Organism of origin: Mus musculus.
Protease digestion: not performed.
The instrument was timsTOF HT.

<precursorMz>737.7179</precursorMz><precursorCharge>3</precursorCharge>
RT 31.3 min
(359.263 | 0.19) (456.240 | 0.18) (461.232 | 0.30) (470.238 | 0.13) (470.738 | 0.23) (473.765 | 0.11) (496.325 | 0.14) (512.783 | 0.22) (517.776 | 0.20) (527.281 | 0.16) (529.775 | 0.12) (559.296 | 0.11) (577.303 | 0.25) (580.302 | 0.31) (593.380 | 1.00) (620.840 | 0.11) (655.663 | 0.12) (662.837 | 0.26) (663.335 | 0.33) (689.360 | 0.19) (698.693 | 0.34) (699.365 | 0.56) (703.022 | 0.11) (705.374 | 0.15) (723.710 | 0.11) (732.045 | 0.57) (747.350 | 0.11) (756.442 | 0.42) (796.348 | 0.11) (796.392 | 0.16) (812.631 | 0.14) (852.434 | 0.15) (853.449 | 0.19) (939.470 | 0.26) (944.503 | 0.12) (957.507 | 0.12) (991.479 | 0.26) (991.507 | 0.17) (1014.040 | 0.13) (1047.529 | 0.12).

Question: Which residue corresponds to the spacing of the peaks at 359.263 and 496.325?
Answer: Observed difference: 137.062. Matching residue: histidine (H). Residue mass: 137.059.

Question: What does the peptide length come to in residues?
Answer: It has 19 residues.

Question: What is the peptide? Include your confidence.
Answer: GYLRSQFSLTNGMYPHKLV
Match probability: 99%

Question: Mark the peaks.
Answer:
m/z 359.26: y3
m/z 461.23: b8-H2O^2
m/z 470.24: b8^2
m/z 496.33: y4
m/z 517.78: b9-H2O^2
m/z 529.78: y9^2
m/z 559.30: b5-H2O
m/z 577.30: b5
m/z 580.30: y10^2
m/z 593.38: y5
m/z 662.84: b12^2
m/z 663.34: b12^2+i
m/z 705.37: b6
m/z 732.05: parent-NH3^3
m/z 756.44: y6
m/z 852.43: b7
m/z 939.47: b8
m/z 944.50: y8
m/z 1047.53: b18^2

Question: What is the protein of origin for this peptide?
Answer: Large ribosomal subunit protein eL6 (Rpl6, P47911), residues 277 to 295.